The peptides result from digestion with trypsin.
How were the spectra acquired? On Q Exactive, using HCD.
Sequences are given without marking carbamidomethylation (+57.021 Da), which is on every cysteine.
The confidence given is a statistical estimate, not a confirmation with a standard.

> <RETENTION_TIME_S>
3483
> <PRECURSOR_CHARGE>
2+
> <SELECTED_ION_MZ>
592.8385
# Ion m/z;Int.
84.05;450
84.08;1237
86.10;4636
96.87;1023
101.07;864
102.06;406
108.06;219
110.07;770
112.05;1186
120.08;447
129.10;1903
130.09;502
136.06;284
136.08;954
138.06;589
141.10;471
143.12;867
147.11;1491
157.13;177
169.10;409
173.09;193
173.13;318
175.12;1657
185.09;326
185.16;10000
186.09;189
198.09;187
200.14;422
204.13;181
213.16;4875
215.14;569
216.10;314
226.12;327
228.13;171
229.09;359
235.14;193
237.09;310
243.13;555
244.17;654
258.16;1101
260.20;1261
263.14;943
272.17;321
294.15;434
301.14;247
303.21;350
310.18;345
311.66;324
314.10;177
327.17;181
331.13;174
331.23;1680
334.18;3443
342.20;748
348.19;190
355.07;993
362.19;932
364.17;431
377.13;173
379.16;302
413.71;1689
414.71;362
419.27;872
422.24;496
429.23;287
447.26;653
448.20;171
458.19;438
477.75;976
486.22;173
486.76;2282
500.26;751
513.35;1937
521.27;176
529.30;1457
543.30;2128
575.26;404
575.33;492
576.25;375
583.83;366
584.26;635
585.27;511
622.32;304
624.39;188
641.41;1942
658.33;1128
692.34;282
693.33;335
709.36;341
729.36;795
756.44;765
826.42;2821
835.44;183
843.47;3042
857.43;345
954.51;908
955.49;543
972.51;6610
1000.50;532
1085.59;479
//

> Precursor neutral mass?
Applying (m/z − 1.00728) × 2 yields 1183.662 Da.

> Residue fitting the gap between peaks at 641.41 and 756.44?
With a residue mass of 115.03, aspartate (D) matches the gap of 115.03.

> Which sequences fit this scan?
VIESDQPLRK, probability 0.99

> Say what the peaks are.
84.05: Imm-E-H2O; 84.08: Imm-K-NH3; 86.10: Imm-L/I; 101.07: Imm-Q; 102.06: Imm-E; 129.10: y1-H2O; 130.09: y1-NH3; 147.11: y1; 185.16: a2; 213.16: b2; 215.14: internal IE-CO; 226.12: internal QP; 243.13: internal IE; 303.21: y2; 331.13: internal SDQ; 342.20: b3; 422.24: y7 2+; 429.23: b4; 477.75: y8-H2O 2+; 486.76: y8 2+; 513.35: y4; 543.30: y9 2+; 583.83: precursor-H2O 2+; 624.39: y5-NH3; 641.41: y5; 756.44: y6; 843.47: y7; 954.51: y8-H2O; 955.49: y8-NH3; 972.51: y8; 1085.59: y9

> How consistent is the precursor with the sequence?
Theory gives m/z 592.8353; the error is then +5.4 ppm.

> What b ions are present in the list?
b2, b3 and b4.

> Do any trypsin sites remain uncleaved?
Cleavage did not occur after R9; the total is 1.

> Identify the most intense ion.
Ion a2 is the peak at m/z 185.16: the first 2 residues (VI), charge 1+, minus CO.